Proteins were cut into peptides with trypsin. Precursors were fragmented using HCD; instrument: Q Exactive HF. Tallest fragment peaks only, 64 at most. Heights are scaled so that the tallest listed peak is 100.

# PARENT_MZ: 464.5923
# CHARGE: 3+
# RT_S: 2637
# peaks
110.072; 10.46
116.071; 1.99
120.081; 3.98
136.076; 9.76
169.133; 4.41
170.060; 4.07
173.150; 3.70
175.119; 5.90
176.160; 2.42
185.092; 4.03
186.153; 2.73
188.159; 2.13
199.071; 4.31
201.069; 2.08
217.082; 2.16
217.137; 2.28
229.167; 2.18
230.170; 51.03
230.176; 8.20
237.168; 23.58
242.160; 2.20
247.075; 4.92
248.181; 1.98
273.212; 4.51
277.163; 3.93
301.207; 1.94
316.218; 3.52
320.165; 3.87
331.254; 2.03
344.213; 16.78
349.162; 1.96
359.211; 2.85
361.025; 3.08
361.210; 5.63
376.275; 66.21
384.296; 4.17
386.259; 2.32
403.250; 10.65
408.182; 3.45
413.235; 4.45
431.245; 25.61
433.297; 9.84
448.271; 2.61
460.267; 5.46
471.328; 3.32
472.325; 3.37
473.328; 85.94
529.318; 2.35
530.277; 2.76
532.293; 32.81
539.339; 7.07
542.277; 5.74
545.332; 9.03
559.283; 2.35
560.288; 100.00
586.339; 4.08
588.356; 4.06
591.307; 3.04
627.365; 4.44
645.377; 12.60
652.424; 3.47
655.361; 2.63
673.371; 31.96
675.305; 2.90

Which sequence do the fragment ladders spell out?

For the precursor at m/z 464.5923 in charge state 3+, the neutral mass is 1390.755 Da.

We read the y series from the C-terminus, starting from water plus a proton (19.018):
y1 376.275: +357.257 = K(+229.16)
y2 473.328: +97.053 = P
y3 588.356: +115.028 = D
MH+ minus the last y ion: 803.41 = an open gap

b ladder as read from the N-terminus, with a proton (1.007) as the base:
b1 344.213: +343.206 = N with the terminal +229.16
b2 431.245: +87.032 = S
b3 560.288: +129.043 = E
b4 673.371: +113.083 = L/I

Joining the ladders at b 673.371 and y 588.356: 131.04 = M

The sequence assigned to this spectrum is [+229.1629]-NSELMDPK[+229.1629], and its computed mass is 1390.753 Da. Note that the steps do not separate L from I.

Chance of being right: 99%
Peak annotations: 560.288: b3; 473.328: y2; 376.275: y1; 230.170: cleaved tag; 532.293: a3; 673.371: b4; 431.245: b2; 237.168: y2 2+; 344.213: b1; 645.377: a4; 403.250: a2; 542.277: b3-H2O; 247.075: internal MD; 413.235: b2-H2O; 199.071: internal SE-H2O; 588.356: y3; 316.218: a1; 655.361: b4-H2O; 217.082: internal SE